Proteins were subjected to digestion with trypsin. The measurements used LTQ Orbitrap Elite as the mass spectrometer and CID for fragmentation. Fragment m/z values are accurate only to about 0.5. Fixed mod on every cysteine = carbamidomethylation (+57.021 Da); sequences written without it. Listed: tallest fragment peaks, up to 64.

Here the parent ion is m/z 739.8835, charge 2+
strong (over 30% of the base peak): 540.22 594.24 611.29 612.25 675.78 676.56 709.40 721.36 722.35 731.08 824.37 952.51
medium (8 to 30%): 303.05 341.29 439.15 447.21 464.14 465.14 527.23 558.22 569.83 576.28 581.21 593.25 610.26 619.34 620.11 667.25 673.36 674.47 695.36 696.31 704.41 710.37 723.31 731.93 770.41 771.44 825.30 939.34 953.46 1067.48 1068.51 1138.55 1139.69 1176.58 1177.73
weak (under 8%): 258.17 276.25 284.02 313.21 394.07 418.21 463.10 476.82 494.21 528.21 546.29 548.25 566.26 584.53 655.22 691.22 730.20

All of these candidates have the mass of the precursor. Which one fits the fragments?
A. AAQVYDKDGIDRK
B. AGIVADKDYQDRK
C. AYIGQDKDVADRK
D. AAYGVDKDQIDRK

Option B.

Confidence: 99%
Peak annotations:
y(3) +DRK: 418.21
y(4) +Q: 546.29
y(5) +Y: 709.40
y(6) +D: 824.37
y(7) +K: 952.51
y(7)^2+: 476.82
y(8) +D: 1067.48
y(9) +A: 1138.55
y(9)^2+: 569.83
y(10)^2+ +V: 619.34
y(11)^2+ +I: 675.78
y(12)^2+ +G: 704.41
b(4): 341.29
b(6) +AD: 527.23
b(8) +KD: 770.41
b(11) +YQD: 1176.58
a(4): 313.21
parent-H2O^2+: 731.08
y(5) 13C: 710.37
b(8) 13C: 771.44
y(6) 13C: 825.30
y(7) 13C: 953.46
y(8) 13C: 1068.51
y(9) 13C: 1139.69
b(11) 13C: 1177.73